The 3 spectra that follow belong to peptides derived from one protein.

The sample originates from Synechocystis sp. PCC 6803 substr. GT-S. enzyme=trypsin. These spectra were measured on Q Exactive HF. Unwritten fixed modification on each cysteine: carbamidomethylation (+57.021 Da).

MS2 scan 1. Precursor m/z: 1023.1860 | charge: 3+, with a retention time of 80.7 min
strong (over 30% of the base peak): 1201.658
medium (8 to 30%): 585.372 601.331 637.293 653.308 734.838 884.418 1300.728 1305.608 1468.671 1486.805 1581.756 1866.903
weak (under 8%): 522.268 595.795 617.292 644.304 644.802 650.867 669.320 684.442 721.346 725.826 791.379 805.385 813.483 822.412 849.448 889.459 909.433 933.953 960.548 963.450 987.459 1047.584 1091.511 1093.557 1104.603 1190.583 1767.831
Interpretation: HGIDVDPAGTQVDYIWVPGSFEVPLVTR
Conf.: 0.99
Interpreted peaks:
522.268: b5
585.372: y5
595.795: b12(2+)
601.331: y11(2+)
617.292: internal-PGSFEV
637.293: b6
644.304: b13-18(2+)
644.802: b13-18(2+) M+1
650.867: y12(2+)
653.308: b13(2+)
684.442: y6
734.838: b14(2+)
791.379: b15(2+)
805.385: b8
813.483: y7
884.418: b16(2+)
933.953: b17(2+)
960.548: y8
963.450: b10
1047.584: y9
1091.511: b11
1104.603: y10
1190.583: b12
1201.658: y11
1300.728: y12
1305.608: b13
1468.671: b14
1486.805: y13
1581.756: b15
1767.831: b16
1866.903: b17

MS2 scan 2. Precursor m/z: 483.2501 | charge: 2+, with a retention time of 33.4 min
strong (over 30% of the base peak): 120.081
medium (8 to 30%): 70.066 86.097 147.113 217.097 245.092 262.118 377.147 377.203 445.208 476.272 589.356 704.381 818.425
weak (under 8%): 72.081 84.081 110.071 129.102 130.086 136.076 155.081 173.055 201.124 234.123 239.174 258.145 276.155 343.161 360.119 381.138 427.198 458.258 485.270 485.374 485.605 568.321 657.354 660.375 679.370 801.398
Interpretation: FNDLVTEK
Conf.: 0.99
Interpreted peaks:
72.081: imm(V)
84.081: imm(K-17)
86.097: imm(L/I)
120.081: imm(F)
129.102: y1-18
130.086: y1-17
147.113: y1
201.124: internal-VT
234.123: a2
245.092: b2-17
258.145: y2-18
262.118: b2
276.155: y2
343.161: internal-NDL
360.119: b3-17
377.147: b3
377.203: y3
458.258: y4-18
476.272: y4
589.356: y5
704.381: y6
801.398: y7-17
818.425: y7

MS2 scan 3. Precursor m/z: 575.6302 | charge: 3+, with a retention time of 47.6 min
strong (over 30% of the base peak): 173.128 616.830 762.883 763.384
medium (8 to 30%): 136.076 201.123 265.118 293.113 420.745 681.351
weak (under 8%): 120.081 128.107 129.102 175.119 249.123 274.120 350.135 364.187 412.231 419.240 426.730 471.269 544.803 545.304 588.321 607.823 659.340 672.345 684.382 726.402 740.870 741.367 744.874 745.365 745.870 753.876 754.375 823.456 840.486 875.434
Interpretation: TVYEGSFTPPARPFR
Conf.: 0.99
Interpreted peaks:
120.081: imm(F)
136.076: imm(Y)
173.128: a2
175.119: y1
201.123: b2
249.123: internal-FT
265.118: internal-YE-28
293.113: internal-YE
350.135: internal-YEG
364.187: b3
412.231: y7-17(2+)
419.240: y3
420.745: y7(2+)
471.269: y8(2+)
544.803: y9(2+)
545.304: y9(2+) M+1
588.321: y10(2+)
607.823: y11-18(2+)
616.830: y11(2+)
672.345: y12-18(2+)
681.351: y12(2+)
726.402: y6-17
753.876: y13-18(2+)
754.375: y13-17(2+)
762.883: y13(2+)
763.384: y13(2+) M+1
823.456: y7-17
840.486: y7

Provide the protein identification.
6,7-dimethyl-8-ribityllumazine synthase (ribH, P73527).

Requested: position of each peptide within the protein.
TVYEGSFTPPARPFR (2-16), FNDLVTEK (24-31), HGIDVDPAGTQVDYIWVPGSFEVPLVTR (43-70).

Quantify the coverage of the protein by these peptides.
The peptides include 51 of the 164 residues of the protein (31%).